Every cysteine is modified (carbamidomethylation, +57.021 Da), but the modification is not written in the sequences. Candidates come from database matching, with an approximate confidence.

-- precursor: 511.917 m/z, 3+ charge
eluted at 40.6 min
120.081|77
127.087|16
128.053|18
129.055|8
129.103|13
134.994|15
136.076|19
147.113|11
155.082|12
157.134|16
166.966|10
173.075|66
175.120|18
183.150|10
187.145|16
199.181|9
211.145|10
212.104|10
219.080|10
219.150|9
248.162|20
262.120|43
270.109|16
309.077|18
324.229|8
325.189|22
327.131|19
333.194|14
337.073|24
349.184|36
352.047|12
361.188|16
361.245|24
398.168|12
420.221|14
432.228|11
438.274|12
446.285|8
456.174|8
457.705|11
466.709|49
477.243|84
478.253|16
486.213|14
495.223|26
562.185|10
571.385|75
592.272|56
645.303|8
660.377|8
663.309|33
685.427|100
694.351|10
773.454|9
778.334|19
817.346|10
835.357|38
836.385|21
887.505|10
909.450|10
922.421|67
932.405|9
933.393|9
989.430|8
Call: GGFVLAGPGDADGASSR 99%
Elemental formula: C64H100N20O24
Calculated monoisotopic mass: 1532.7219 Da
Bond coverage: 12 of 16
Protein: Junctophilin-4 (JPH4, Q96JJ6)
Protein positions: 193-209
Organism: Homo sapiens
Observed mass: 1532.729 Da
Identified fragments: 175.120 y1 +R; 349.184 y3 +SS; 420.221 y4 +A; 477.243 y5 +G; 592.272 y6 +D; 663.309 y7 +A; 778.334 y8 +D; 835.357 y9 +G; 932.405 y10 +P; 466.709 y10++; 989.430 y11 +G; 495.223 y11++; 262.120 b3 +GGF; 361.188 b4 +V; 645.303 y7-H2O; 817.346 y9-H2O; 457.705 y10-H2O++; 486.213 y11-H2O++; 333.194 a4; 212.104 int. GPG; 270.109 int. PGD; 327.131 int. GPGD; 456.174 int. PGDAD; 120.081 imm(F)

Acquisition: Organism(s): Homo sapiens. The digestion used trypsin. The peptide ions were fragmented by HCD.